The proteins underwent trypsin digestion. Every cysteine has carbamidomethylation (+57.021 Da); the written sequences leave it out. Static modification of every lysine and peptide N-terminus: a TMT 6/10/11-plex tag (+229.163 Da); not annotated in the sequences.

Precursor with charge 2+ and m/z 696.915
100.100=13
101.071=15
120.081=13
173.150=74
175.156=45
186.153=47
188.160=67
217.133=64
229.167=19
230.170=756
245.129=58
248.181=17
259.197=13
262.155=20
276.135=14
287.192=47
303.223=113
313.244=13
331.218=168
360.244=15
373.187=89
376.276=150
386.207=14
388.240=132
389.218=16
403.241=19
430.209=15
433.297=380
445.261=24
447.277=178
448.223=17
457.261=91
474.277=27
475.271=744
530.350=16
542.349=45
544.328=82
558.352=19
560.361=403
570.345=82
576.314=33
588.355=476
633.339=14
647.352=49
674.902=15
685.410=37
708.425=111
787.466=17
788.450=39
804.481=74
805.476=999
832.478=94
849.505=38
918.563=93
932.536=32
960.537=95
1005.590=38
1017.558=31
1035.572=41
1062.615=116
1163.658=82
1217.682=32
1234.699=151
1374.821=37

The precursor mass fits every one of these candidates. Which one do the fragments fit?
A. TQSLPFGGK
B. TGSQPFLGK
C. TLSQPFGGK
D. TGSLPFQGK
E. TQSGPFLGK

Best fit: D
Totals of matched b and y ions: 6 for A, 10 for B, 7 for C, 16 for D and 6 for E.

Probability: 99%
Labelled peaks: 376.276 [y(1)], 433.297 [y(2)], 708.425 [y(4)], 805.476 [y(5)], 403.241 [y(5)^2+], 918.563 [y(6)], 1005.590 [y(7)], 1062.615 [y(8)], 331.218 [b(1)], 388.240 [b(2)], 475.271 [b(3)], 588.355 [b(4)], 685.410 [b(5)], 832.478 [b(6)], 960.537 [b(7)], 1017.558 [b(8)], 544.328 [y(3)-NH3], 788.450 [y(5)-NH3], 457.261 [b(3)-H2O], 570.345 [b(4)-H2O], 303.223 [a(1)], 360.244 [a(2)], 447.277 [a(3)], 560.361 [a(4)], 804.481 [a(6)], 932.536 [a(7)], 217.133 [internal-PF-CO], 245.129 [internal-PF], 276.135 [internal-FQ], 373.187 [internal-PFQ], 430.209 [internal-PFQG], 101.071 [Q immonium], 120.081 [F immonium], 230.170 [intact tag]